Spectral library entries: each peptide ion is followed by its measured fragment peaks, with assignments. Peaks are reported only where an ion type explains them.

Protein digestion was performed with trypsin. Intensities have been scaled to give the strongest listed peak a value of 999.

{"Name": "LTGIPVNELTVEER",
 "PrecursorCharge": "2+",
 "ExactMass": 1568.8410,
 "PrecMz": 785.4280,
 "peaks": [[175.119,43,"y1"],[197.128,83,"b2-H2O"],[215.139,61,"b2"],[244.094,40,"internal-NE"],[254.150,248,"b3-H2O"],[272.160,109,"b3"],[584.800,44,"y10-NH3^2"],[593.308,58,"y10^2"],[633.315,47,"y5"],[746.409,78,"y6"],[989.488,195,"y8"],[1088.563,75,"y9"],[1185.609,999,"y10"],[1355.706,52,"y12"]]}
Assignment confidence: 99%

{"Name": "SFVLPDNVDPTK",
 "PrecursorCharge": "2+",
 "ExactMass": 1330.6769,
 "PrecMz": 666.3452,
 "peaks": [[129.103,45,"y1-H2O"],[147.114,104,"y1"],[207.113,408,"a2"],[235.108,609,"b2"],[248.161,48,"y2"],[327.204,51,"y3-H2O"],[334.177,476,"b3"],[345.214,236,"y3"],[426.200,59,"internal-PDNV"],[443.219,166,"y8^2"],[460.242,83,"y4"],[541.225,249,"internal-PDNVD"],[673.352,66,"y6"],[788.377,59,"y7"],[885.431,999,"y8"],[998.516,240,"y9"],[1097.584,110,"y10"]]}
Assignment confidence: 99%